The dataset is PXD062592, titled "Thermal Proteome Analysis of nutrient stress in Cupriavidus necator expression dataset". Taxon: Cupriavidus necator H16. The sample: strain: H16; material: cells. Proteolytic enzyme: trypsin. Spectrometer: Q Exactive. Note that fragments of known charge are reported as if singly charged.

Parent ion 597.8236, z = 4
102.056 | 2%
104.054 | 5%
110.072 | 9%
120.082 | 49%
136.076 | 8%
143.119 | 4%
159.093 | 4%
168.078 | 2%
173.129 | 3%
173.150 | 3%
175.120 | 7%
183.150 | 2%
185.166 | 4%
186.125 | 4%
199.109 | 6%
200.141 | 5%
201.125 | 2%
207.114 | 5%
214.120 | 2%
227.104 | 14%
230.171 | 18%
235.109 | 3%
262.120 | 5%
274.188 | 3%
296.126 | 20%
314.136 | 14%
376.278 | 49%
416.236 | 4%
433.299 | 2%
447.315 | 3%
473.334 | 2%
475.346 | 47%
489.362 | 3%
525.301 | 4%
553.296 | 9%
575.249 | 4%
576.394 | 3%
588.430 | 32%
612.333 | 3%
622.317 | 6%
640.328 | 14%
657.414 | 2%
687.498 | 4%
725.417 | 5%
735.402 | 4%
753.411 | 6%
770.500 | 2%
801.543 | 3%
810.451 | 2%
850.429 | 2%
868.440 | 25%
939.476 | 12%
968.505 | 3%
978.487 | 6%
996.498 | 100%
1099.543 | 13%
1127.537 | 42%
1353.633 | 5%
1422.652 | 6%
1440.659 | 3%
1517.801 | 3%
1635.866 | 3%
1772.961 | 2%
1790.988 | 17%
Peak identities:
- y1, 376.278
- y2, 475.346
- y3, 588.430
- y4, 687.498
- y5, 801.543
- y13, 1635.866
- b2, 416.236
- b3, 553.296
- b4, 640.328
- b5, 753.411
- b6, 868.440
- b7, 939.476
- b8, 996.498
- b9, 1127.537
- b11, 1353.633
- b12, 1440.659
- b4-H2O, 622.317
- b5-H2O, 735.402
- b6-H2O, 850.429
- b8-H2O, 978.487
- b12-H2O, 1422.652
- a3, 525.301
- a4, 612.333
- a5, 725.417
- a8, 968.505
- a9, 1099.543
- internal SI-CO, 173.129
- internal NV-CO, 186.125
- internal PE-CO, 199.109
- internal SI, 201.125
- internal SF-CO, 207.114
- internal NV, 214.120
- internal PE, 227.104
- internal SF, 235.109
- internal FN, 262.120
- internal PES-H2O, 296.126
- internal PES, 314.136
- internal PESFN, 575.249
- immonium E, 102.056
- immonium M, 104.054
- immonium H, 110.072
- immonium F, 120.082
- whole tag, 230.171
Assignment: (+229.16)-GEHSIDAGMPESFNVLVK(+229.16) (confidence 0.99)
Precursor error: +3.9 ppm; Intensity explained: 88%; Bond coverage: 15 of 17; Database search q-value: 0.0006; Protein match: DNA-directed RNA polymerase subunit beta (rpoB, Q0K606); Observed mass: 2387.265 Da; Order not fixed by the main ion series: G1-E2, P10-E11